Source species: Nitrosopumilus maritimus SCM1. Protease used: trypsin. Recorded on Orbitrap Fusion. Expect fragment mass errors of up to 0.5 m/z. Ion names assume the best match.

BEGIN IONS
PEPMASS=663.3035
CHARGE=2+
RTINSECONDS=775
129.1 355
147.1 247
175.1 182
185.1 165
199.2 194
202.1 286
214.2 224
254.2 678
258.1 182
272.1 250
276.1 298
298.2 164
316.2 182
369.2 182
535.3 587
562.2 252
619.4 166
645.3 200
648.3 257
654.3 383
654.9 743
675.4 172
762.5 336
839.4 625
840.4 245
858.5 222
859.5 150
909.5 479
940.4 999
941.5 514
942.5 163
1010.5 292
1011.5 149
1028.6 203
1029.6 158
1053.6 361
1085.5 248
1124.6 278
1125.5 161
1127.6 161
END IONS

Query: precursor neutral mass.
From (m/z − 1.00728) × 2 we get 1324.592 Da.

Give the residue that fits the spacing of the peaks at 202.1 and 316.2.
Observed 114.1, residue mass 114.0, matched to asparagine (N).

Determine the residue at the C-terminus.
Residue: lysine (K).

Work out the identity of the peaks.
- y1-H2O, 129.1
- y1, 147.1
- b2-NH3, 185.1
- b2, 202.1
- y2-H2O, 258.1
- y2, 276.1
- b3-H2O, 298.2
- b3, 316.2
- y5, 535.3
- y6, 648.3
- parent-H2O(2+), 654.3
- y7, 762.5
- y8, 909.5
- y9, 1010.5
- y9 M+1, 1011.5
- y10, 1124.6
- y10 M+1, 1125.5

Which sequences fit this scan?
NSNTFNIGSDEK - 0.99

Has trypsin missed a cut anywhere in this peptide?
No.

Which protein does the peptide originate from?
NAD-dependent epimerase/dehydratase (Nmar_0121, A9A160), residues 221 to 232.

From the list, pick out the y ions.
y1, y2, y5, y6, y7, y8, y9 and y10.